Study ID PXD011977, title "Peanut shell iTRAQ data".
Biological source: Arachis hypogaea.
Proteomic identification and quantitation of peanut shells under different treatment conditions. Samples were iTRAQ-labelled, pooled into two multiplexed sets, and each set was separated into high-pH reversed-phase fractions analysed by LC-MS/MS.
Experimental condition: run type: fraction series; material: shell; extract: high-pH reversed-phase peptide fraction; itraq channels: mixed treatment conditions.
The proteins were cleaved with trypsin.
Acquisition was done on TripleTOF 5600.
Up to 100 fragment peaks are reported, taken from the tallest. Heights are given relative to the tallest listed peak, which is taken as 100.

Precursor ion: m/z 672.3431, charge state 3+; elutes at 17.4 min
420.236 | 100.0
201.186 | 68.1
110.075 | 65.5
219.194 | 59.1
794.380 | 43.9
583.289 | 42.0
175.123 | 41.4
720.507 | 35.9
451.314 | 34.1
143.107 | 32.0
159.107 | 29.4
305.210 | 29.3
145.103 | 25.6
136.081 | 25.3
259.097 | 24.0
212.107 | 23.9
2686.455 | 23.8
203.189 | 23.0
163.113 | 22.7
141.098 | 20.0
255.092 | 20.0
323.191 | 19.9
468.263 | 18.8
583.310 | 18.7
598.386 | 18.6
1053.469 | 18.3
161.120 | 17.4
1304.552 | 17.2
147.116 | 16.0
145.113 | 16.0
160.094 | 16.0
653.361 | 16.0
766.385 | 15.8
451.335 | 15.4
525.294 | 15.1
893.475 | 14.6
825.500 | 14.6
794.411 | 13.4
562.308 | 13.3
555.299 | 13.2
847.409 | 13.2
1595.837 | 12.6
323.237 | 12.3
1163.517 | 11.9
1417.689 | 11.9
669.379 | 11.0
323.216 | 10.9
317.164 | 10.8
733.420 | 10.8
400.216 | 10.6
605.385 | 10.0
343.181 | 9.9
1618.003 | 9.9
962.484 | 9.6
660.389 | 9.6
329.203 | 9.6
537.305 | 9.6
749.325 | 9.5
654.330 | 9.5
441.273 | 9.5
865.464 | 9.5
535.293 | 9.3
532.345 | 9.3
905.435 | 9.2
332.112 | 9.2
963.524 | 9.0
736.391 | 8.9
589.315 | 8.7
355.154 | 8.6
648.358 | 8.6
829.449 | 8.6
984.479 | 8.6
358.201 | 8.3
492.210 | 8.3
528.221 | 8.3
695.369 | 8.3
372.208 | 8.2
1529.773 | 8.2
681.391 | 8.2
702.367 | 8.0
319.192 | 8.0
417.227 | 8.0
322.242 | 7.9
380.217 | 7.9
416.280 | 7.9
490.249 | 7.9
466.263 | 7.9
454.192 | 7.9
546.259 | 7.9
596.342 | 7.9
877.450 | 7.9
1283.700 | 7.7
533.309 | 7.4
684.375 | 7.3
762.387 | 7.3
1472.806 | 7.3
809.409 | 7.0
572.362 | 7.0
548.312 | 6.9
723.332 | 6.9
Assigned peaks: y1 451.314, y2 598.386, y4 825.500, y10 1595.837, b1 420.236, b2 583.310, b4 794.411, b5 893.475, b9 1417.689, a2 555.299
Top candidate: [iTRAQ8plex]-DYPNVC[Carbamidomethyl]HNLFK[iTRAQ8plex], very high
Formula: C77[13C]14H139N23[15N]2O24S | Monoisotopic mass: 2014.0556 Da | Intensity explained: 15% | Bond coverage: 7 of 10 | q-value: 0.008 | Measured neutral mass: 2014.007 Da | Residues the ladder does not order: P3-N4, C6-H7, N8-L9